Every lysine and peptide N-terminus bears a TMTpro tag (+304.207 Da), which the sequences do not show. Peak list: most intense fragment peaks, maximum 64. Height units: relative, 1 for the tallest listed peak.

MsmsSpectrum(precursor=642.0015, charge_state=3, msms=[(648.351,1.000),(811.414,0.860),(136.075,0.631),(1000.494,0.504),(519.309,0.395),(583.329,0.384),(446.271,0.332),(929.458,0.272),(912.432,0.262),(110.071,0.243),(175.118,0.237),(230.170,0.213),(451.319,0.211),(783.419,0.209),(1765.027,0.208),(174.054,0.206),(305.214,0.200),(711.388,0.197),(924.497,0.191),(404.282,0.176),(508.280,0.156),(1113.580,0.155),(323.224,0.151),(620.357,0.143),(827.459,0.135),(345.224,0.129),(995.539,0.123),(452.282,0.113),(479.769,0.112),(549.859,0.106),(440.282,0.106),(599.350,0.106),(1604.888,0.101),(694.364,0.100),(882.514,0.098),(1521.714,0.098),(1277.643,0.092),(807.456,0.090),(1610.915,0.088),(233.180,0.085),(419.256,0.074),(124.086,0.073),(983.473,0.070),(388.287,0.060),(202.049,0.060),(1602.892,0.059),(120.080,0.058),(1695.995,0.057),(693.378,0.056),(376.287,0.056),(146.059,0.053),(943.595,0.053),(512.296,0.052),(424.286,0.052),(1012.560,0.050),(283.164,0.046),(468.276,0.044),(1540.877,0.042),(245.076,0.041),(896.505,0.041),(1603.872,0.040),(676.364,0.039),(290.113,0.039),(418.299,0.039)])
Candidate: VDEYLAW[+31.9898]QHTGLR
Confidence in the match: 90%
PTMs: dioxidation on W7
Chemical formula: C80[13C]7H131N21[15N]2O26
Theoretical neutral mass: 1922.9811 Da
Precursor mass error: +0.8 ppm
Matched intensity: 68%
Backbone bonds with an ion: 11 of 12
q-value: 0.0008
Protein match: Glutathione S-transferase theta-1 (Gstt1, Q64471)
Measured neutral mass: 1922.983 Da
Labelled peaks:
y1	175.118
y3	345.224
y4	446.271
y5	583.329
y6	711.388
y7	929.458
y8	1000.494
y9	1113.580
b1	404.282
b2	519.309
b3	648.351
b4	811.414
b5	924.497
b6	995.539
y5-18^2	283.164
y6-18	693.378
y6-17	694.364
y7-17	912.432
y8-17	983.473
a1	376.287
a3	620.357
a4	783.419
a5	896.505
int. DE	245.076
int. AW[+31.9898]	290.113
immonium H	110.071
immonium Y	136.075
whole tag	305.214

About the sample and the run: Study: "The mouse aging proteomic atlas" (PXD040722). Species: Mus musculus. Sample details: strain: C57BL/6J; genotype: wild type; mixed in run: ages 6, 15, 24 and 30 months. The protease used was trypsin. Tandem mass spectra were obtained on Orbitrap Fusion Lumos.